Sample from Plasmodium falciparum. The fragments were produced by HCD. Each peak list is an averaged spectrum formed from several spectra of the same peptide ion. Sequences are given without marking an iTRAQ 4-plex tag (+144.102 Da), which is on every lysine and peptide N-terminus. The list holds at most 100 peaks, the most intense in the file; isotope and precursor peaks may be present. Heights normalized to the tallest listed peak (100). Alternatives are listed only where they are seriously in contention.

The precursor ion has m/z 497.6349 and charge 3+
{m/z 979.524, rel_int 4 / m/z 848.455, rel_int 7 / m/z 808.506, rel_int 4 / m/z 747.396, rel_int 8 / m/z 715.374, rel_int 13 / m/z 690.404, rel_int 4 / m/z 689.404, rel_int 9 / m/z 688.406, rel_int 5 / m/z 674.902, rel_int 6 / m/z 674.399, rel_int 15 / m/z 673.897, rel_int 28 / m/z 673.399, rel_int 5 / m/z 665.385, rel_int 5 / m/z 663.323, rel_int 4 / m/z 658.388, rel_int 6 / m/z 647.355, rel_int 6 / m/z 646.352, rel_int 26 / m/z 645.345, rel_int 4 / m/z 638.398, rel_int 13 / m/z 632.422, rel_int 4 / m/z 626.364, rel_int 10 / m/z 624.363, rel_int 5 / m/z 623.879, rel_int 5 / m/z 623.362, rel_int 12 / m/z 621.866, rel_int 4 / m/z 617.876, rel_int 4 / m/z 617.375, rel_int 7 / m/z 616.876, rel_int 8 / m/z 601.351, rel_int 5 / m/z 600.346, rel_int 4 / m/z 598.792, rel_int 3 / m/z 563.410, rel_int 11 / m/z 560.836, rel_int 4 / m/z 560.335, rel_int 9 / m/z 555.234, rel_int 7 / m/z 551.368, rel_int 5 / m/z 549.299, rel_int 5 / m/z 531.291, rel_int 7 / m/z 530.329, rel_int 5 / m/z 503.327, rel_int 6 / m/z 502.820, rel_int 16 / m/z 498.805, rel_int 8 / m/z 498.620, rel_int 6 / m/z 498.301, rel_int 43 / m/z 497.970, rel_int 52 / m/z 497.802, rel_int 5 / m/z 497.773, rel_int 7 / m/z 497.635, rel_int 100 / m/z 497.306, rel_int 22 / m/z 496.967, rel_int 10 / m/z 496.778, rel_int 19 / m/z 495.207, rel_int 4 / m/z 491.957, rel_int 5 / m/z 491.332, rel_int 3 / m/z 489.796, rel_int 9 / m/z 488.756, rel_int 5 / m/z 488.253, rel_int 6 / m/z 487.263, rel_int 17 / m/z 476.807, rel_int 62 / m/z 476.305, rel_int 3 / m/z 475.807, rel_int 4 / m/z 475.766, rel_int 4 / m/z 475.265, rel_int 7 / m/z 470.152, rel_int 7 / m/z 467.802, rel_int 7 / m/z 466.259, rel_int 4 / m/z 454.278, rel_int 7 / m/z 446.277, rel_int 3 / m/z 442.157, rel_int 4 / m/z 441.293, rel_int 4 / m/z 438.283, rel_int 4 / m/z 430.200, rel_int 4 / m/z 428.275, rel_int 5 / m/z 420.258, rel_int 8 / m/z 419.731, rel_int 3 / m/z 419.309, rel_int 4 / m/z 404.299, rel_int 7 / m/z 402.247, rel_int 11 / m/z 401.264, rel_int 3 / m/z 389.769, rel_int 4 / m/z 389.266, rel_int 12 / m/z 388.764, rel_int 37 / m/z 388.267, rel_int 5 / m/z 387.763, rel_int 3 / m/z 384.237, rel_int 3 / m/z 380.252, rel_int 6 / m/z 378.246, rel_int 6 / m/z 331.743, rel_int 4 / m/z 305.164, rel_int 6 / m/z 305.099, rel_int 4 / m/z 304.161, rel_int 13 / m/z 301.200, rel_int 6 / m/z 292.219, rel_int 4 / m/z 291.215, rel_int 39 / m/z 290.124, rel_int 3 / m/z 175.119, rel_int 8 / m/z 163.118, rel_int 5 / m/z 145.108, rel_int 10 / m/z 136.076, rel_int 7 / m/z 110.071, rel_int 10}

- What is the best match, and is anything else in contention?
  NIDIDNVKK (very strong)

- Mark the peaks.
  - precursor+++, 497.64
- precursor+++ M+1, 497.97
- precursor+++ M+2, 498.30
- y(1), 291.22
- y(4)++, 388.76
- b(3), 487.26
- y(6)++, 502.82
- b(5), 715.37
- y(4)++ M+1, 389.27
- y(2), 563.41
- cleaved tag, 145.11
- y(7)++, 560.34
- y(8)++, 616.88
- y(8)++ M+1, 617.38
- y(6)++ M+1, 503.33
- y(4)-NH3++, 380.25
- precursor-NH3+++, 491.96
- int. DNVK, 601.35
- y(4)++ M+2, 389.77
- y(7)++ M+1, 560.84
- y(1) M+1, 292.22
- y(3)++, 331.74
- b(4), 600.35
- y(8)++ M+2, 617.88
- y(5)++, 446.28

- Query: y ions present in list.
  y1, y2, y3, y4, y5, y6, y7 and y8.

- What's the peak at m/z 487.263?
  m/z 487.263 is identified as b(3), representing the first 3 residues (NID), charge 1+.

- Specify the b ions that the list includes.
  b3, b4 and b5.